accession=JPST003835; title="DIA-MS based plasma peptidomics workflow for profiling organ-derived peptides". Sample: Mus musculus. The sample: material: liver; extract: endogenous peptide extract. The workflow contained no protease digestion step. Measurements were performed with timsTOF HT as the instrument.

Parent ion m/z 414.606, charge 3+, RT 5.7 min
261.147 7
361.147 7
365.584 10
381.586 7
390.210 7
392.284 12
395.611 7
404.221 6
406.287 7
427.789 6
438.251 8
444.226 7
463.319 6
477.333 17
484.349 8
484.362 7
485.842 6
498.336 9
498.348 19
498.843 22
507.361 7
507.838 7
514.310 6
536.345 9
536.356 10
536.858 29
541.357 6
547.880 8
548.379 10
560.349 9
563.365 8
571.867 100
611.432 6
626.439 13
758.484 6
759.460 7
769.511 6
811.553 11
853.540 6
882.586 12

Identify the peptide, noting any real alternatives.
VAGKKAKKGILE
Certainty: 0.99

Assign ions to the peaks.
y2 (261.147) | y7 (758.484) | y9++ (507.838) | y10++ (536.345) | y11++ (571.867) | b8 (811.553) | b8++ (406.287) | b11++ (547.880) | y9-H2O++ (498.843) | y11-NH3++ (563.365) | b11++ isotope (548.379)